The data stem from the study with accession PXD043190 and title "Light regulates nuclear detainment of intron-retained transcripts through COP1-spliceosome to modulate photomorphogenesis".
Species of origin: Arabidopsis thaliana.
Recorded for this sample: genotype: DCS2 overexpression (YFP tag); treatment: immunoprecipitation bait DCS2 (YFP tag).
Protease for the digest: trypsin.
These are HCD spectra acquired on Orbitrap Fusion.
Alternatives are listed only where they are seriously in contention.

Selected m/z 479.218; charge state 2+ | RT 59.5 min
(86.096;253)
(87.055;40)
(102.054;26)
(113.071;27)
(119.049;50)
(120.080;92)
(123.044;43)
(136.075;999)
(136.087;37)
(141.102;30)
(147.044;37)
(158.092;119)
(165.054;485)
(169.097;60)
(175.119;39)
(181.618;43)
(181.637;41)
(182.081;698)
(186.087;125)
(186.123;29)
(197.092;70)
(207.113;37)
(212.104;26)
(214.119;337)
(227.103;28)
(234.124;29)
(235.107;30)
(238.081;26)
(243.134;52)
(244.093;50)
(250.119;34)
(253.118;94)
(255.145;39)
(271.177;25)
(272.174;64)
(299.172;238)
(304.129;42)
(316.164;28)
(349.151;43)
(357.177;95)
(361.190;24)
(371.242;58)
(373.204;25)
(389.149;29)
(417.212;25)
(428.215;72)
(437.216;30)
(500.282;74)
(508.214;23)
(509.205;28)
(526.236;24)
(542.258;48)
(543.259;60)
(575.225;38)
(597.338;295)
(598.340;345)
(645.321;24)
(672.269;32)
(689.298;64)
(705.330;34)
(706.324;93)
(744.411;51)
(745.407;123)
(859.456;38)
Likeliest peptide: NALENYAY (prob. 98%)
Chemical formula: C43H60N10O15 | Monoisotopic mass: 956.4240 Da | Bond coverage: 6 of 7 | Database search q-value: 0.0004
Explained peaks:
136.075: immonium Y
182.081: y1
86.096: immonium L/I
299.172: b3
186.087: b2
158.092: a2
357.177: LEN internal
253.118: y2
428.215: b4
243.134: LE internal
244.093: EN internal
542.258: b5
349.151: NYA internal
87.055: a1
705.330: b6
235.107: y2-H2O
102.054: immonium E
271.177: a3